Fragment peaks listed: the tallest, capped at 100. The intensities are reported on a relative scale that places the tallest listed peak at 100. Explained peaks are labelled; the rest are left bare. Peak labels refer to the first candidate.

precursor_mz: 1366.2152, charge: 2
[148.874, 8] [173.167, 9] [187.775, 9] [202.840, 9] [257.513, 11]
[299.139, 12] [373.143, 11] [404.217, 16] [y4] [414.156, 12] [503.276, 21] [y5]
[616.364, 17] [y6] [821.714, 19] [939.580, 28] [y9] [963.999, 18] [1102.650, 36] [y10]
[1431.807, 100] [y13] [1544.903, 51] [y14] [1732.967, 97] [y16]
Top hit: SYGFTDSQISTIITDYPLLLVADAK
Posterior probability: 0.90
Chemical formula: C125H195N27O41 | Monoisotopic mass: 2730.4004 Da | Mass error: +5.7 ppm | Matched intensity: 76% | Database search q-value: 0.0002

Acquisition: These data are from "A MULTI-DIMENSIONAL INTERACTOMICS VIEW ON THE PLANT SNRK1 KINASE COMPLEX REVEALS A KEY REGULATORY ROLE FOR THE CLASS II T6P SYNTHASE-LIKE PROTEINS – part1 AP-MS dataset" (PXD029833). Species: Arabidopsis thaliana. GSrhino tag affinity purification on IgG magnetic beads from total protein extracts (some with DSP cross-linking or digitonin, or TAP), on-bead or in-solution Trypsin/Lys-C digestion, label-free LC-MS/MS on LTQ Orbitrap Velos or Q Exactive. The digestion used trypsin.